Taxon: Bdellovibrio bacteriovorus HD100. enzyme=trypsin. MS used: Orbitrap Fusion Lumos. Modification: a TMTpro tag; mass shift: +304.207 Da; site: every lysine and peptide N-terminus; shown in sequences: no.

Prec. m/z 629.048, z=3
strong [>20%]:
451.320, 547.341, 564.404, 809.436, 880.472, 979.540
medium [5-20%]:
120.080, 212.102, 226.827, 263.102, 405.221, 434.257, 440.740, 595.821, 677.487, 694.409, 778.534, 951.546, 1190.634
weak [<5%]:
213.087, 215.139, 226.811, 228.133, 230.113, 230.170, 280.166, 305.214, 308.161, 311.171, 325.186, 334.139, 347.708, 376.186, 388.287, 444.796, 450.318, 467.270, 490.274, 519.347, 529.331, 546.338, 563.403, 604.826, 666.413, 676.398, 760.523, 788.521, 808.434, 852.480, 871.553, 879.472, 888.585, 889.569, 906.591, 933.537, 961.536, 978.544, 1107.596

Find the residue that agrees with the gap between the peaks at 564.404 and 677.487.
The peaks are 113.083 apart, matching leucine or isoleucine (L/I) with residue mass 113.084.

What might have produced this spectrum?
ELFDAVQTLLK
Confidence in the match: 99%
Not ruled out: none found

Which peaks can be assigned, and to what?
F immonium: 120.08
internal QT-H2O: 212.10
internal TL: 215.14
internal VQ: 228.13
internal QT: 230.11
internal FD: 263.10
whole tag: 305.21
internal FDA: 334.14
internal LFD: 376.19
b1: 434.26
y5-H2O++: 444.80
y1: 451.32
a2: 519.35
b2-H2O: 529.33
b2: 547.34
y2: 564.40
a3: 666.41
b3-H2O: 676.40
y3: 677.49
b3: 694.41
y4-H2O: 760.52
y4: 778.53
b4: 809.44
a5: 852.48
b5: 880.47
y5-H2O: 888.59
y5-NH3: 889.57
y5: 906.59
a6: 951.55
b6-H2O: 961.54
b6: 979.54
b7: 1107.60
b8-H2O: 1190.63

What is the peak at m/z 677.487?
m/z 677.487 corresponds to y3, i.e. the last 3 residues (LLK), charge 1+.

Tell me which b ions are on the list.
b1, b2, b3, b4, b5, b6 and b7.

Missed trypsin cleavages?
No missed sites.